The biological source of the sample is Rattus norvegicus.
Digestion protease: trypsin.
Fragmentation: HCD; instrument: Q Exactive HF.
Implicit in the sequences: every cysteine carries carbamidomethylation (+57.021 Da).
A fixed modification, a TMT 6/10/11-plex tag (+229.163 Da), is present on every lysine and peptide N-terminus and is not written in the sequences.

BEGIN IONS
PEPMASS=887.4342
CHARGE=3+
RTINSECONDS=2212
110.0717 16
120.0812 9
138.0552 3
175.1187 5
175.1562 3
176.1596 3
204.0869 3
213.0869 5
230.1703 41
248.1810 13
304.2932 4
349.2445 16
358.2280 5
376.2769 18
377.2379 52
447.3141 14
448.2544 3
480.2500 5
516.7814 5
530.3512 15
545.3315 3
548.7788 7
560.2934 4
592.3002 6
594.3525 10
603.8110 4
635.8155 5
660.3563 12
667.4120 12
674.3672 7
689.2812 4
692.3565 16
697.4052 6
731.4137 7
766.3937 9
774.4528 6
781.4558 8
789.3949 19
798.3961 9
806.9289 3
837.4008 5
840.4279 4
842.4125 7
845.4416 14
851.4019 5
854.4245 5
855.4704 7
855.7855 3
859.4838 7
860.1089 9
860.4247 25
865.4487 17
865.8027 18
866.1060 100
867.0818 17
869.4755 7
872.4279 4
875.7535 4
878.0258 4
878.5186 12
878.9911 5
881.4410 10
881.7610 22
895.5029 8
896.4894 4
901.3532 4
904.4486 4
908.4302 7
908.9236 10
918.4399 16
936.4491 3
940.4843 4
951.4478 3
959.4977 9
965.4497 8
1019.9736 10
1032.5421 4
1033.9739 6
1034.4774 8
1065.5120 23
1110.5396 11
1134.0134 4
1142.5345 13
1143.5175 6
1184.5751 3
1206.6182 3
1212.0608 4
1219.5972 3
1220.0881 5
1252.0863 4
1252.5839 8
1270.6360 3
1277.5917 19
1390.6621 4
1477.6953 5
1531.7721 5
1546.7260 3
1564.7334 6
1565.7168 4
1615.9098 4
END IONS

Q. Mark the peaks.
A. 866.11 (precursor-CH4SO+++), 377.24 (b1), 230.17 (whole tag), 1065.51 (b7), 881.76 (precursor-NH3+++), 789.39 (b5), 1277.59 (b9), 376.28 (y1), 349.24 (a1), 918.44 (b6), 110.07 (H immonium), 692.36 (y10++), 530.35 (y3-CH4SO), 447.31 (y2), 845.44 (y5), 1142.53 (y18++), 660.36 (y10-CH4SO++), 667.41 (y4-CH4SO), 1110.54 (y18-CH4SO++), 881.44 (precursor-H2O+++), 594.35 (y3), 908.92 (b14++ isotope), 766.39 (y12-CH4SO++), 798.40 (y12++), 959.50 (y6), 120.08 (F immonium), 781.46 (y5-CH4SO), 1034.48 (b16++ isotope), 965.45 (b15++), 895.50 (y6-CH4SO), 1252.58 (y9-H2O), 908.43 (b14++), 731.41 (y4), 842.41 (b13-H2O++), 674.37 (b4), 548.78 (y7++), 592.30 (y8++), 1033.97 (b16++), 1564.73 (b12), 516.78 (y7-CH4SO++), 851.40 (b13++), 213.09 (internal PD), 480.25 (y6++), 635.82 (y9++), 1477.70 (b11), 1134.01 (b18-H2O++), 904.45 (y14-CH4SO++), 1390.66 (b10), 689.28 (internal PAEDEF), 603.81 (y9-CH4SO++), 1206.62 (y9-CH4SO), 1270.64 (y9), 936.45 (y14++), 545.33 (b3), 448.25 (y6-CH4SO++), 1546.73 (b12-H2O)

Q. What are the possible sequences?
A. FPAEDEFPDLSSHNNHM[+15.9949]AK, probability 99%

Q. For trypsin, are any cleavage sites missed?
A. It has none.

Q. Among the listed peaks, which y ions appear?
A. y1, y2, y3, y4, y5, y6, y7, y8, y9, y10, y12, y14 and y18.